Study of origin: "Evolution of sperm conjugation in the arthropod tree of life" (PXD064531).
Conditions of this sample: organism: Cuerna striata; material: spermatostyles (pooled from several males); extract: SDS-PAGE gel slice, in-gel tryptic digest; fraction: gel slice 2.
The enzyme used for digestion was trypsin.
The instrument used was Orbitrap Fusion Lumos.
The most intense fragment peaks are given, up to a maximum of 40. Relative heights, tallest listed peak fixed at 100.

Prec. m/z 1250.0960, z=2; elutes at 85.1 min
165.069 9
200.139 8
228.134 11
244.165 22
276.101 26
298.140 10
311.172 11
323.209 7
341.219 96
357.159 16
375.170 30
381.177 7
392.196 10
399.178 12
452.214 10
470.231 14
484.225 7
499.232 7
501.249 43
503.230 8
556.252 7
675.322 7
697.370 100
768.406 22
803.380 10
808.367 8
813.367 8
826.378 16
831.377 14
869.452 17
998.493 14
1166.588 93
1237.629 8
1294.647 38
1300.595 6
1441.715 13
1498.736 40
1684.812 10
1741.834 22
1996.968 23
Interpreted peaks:
a2 200.139
b2 228.134
y2 244.165
internal M[Oxidation]Q 276.101
internal PAE 298.140
b3-64 311.172
y3-18 323.209
y3 341.219
b3-18 357.159
b3 375.170
y4-17 484.225
internal PSAGW 499.232
y4 501.249
b4 503.230
internal PSAGWG 556.252
y6 697.370
y7 768.406
y8 869.452
y9 998.493
y11 1166.588
y12 1237.629
y13 1294.647
y14 1441.715
y15 1498.736
y16 1684.812
y17 1741.834
y20 1996.968
Assignment: NLM[Oxidation]QPSAGWGFGAPAETAPVC[Carbamidomethyl]PPK, 99%
PTMs: oxidation on M3 and carbamidomethylation on C21
Molecular formula: C111H167N29O33S2
Theoretical neutral mass: 2498.1723 Da
Mass error: +2.1 ppm
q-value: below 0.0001
Protein match: Uncharacterized protein (g.33576, A0A1B6GL70)
Observed mass: 2498.177 Da